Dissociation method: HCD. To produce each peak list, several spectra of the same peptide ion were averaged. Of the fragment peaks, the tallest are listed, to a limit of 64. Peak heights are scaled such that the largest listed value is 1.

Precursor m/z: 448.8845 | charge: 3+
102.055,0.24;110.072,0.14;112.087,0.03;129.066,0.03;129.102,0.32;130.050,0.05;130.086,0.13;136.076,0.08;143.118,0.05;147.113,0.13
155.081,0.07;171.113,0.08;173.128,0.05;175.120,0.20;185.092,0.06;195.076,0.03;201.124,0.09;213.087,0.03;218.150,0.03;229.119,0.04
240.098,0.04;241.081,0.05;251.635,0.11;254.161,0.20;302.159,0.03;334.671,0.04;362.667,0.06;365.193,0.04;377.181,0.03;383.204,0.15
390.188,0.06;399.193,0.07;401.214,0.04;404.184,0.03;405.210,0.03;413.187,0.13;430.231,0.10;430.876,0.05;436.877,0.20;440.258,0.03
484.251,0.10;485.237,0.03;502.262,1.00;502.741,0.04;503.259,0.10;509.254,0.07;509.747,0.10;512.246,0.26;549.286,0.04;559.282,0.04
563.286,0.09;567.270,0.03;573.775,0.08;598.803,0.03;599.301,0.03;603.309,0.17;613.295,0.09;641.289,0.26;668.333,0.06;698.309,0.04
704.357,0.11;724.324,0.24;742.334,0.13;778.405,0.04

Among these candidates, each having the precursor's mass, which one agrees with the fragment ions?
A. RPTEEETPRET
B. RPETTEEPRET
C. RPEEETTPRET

(C)
Number of matched b and y ions: 9 for A, 7 for B and 12 for C.

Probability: 0.99
Identified fragments: 502.262 [y4]; 512.246 [b4]; 641.289 [b5]; 102.055 [y1-H2O]; 724.324 [b6-H2O]; 254.161 [b2]; 603.309 [y5]; 383.204 [b3]; 413.187 [b7-H2O²⁺]; 742.334 [b6]; 251.635 [y4²⁺]; 704.357 [y6]; 503.259 [y4+i]; 484.251 [y4-H2O]; 613.295 [b10²⁺]; 362.667 [b6-H2O²⁺]; 365.193 [b3-H2O]; 485.237 [y4-NH3]; 405.210 [y3]; 112.087 [immonium R-NH3]; 302.159 [y5²⁺]